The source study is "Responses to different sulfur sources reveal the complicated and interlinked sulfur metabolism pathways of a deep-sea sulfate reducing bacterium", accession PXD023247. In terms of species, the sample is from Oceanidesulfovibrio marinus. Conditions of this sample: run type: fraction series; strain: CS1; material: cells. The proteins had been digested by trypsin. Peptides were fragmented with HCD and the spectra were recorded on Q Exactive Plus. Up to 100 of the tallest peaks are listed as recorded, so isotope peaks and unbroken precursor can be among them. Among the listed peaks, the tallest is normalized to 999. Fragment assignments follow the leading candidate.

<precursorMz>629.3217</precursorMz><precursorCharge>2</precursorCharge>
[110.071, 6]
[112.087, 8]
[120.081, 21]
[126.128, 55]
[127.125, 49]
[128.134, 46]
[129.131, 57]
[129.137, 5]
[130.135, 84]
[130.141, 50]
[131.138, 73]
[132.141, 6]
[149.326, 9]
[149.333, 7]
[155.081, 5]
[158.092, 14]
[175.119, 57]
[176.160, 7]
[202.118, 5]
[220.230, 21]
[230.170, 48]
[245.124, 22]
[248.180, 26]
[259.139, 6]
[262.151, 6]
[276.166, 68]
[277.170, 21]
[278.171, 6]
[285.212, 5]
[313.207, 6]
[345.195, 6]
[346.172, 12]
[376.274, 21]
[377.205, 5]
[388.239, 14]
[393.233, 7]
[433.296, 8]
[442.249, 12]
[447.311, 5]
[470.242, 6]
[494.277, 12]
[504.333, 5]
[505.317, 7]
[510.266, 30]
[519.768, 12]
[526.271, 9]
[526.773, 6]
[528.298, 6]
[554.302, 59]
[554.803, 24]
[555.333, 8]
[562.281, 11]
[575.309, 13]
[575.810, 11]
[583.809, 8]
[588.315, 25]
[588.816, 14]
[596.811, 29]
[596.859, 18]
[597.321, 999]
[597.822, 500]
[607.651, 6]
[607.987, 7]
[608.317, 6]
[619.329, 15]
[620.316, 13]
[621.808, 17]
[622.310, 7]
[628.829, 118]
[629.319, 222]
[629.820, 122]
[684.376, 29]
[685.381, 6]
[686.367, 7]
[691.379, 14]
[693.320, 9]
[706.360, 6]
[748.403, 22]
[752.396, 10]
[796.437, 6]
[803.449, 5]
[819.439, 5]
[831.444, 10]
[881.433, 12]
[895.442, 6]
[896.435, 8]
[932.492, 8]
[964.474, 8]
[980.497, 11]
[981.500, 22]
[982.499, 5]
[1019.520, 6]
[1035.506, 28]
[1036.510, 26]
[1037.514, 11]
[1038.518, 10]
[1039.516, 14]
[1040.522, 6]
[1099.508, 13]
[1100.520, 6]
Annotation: 175.12 y1 +R, 262.15 y2 +S, 510.27 y4 +FT, 752.40 y6 +LE, 881.43 y7 +E, 377.21 b1 +(+229.16)-M(+15.99), 619.33 b3 +EL, 895.44 b5 +EF, 158.09 y1-NH3, 245.12 y2-NH3, 345.20 y3-H2O, 346.17 y3-NH3, 442.25 b2-CH4SO, 555.33 b3-CH4SO, 684.38 b4-CH4SO, 831.44 b5-CH4SO, 932.49 b6-CH4SO, 1019.52 b7-CH4SO, 597.32 precursor-CH4SO^2, 620.32 precursor-H2O^2, 629.32 precursor^2, 112.09 imm. R-NH3, 120.08 imm. F, 230.17 intact tag, 126.13 reporter ion, 127.13 reporter ion, 128.13 reporter ion, 129.13 reporter ion, 129.14 reporter ion, 130.14 reporter ion, 130.14 reporter ion, 131.14 reporter ion, 132.14 reporter ion iso1, 597.82 precursor-CH4SO^2 iso1, 629.82 precursor^2 iso1, 685.38 b4-CH4SO iso1
Candidate sequences:
- (+229.16)-M(+15.99)ELEFTSR | good
Elemental formula: C51[13C]4H89N12[15N]O18S
Theoretical neutral mass: 1256.6274 Da
Intensity explained: 74%
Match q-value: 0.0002
Measured neutral mass: 1256.629 Da